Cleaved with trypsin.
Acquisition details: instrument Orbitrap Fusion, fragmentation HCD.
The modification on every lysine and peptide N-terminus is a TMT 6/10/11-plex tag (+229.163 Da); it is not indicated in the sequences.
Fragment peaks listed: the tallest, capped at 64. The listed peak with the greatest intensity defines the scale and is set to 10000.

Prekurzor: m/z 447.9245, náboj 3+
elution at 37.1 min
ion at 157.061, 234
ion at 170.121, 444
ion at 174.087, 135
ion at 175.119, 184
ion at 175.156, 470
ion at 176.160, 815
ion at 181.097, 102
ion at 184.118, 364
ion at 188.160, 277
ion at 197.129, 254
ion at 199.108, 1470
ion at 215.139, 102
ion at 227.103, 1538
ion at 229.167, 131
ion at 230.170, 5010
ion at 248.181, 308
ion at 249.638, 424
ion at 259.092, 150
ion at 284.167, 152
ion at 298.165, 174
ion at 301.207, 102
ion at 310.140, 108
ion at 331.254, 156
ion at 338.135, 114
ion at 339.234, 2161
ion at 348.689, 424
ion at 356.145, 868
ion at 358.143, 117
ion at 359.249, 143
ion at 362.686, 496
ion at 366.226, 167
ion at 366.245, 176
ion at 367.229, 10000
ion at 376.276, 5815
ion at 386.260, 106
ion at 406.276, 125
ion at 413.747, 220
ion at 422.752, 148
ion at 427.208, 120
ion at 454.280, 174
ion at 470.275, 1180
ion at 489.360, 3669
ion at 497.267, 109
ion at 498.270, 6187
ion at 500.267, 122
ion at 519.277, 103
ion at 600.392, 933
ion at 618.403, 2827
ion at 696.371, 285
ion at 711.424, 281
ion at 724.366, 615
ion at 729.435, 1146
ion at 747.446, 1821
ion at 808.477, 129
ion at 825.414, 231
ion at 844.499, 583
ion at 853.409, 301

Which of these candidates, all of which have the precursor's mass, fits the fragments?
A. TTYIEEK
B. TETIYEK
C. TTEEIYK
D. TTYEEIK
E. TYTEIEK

D, sequence TTYEEIK.

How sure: probable, 90%
Fragment annotation:
376.276: y1
230.170: intact tag
489.360: y2
618.403: y3
747.446: y4
729.435: y4-H2O
600.392: y3-H2O
724.366: b4
853.409: b5
825.414: a5
359.249: y1-NH3